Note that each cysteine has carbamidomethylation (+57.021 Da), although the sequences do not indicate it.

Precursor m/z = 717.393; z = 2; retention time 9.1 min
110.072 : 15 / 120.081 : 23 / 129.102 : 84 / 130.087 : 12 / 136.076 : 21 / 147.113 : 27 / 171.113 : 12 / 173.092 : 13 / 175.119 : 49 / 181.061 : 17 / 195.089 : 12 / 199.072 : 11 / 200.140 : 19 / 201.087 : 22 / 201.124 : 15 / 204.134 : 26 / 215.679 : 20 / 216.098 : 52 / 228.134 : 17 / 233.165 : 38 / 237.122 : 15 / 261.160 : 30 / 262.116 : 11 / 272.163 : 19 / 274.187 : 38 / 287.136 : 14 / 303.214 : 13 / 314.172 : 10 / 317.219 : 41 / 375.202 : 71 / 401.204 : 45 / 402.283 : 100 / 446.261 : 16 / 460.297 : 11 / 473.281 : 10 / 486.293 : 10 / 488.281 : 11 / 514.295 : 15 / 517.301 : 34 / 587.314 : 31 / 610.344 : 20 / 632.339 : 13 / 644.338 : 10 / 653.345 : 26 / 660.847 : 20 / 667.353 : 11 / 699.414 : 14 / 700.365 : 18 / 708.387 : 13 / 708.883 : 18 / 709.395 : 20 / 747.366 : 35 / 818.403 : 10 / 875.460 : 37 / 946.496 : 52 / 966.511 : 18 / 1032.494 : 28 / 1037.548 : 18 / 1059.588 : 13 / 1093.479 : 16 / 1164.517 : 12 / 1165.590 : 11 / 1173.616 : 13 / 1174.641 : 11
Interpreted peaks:
imm. F	120.081
y1-H2O	129.102
y1-NH3	130.087
y1	147.113
internal-AK	200.140
internal-NL	228.134
a2	233.165
b2	261.160
internal-FN	262.116
y2	303.214
b3	375.202
y3	402.283
b4	488.281
y10²⁺	587.314
y5	632.339
b11²⁺	644.338
y11²⁺	660.847
precursor-H2O²⁺	708.387
precursor-NH3²⁺	708.883
y6	747.366
y7	875.460
y8	946.496
b9	1032.494
y9	1059.588
y10	1173.616
Possible peptides: {"LFNLAKDDDVRK": "99%"}
Chemical formula: C63H104N18O20
Monoisotopic mass: 1432.7674 Da
Matched intensity: 49%
Cleavages seen: 10 of 11
Observed mass: 1432.771 Da
Residues whose order the peaks leave open: none

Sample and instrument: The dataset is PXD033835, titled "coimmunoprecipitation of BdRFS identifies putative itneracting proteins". The sample under study is from Brachypodium distachyon. Recorded for this sample: material: leaf; health: healthy; extract: co-immunoprecipitation eluate, in-gel trypsin digest. Digestion protease: trypsin. Acquired on Q Exactive HF with HCD.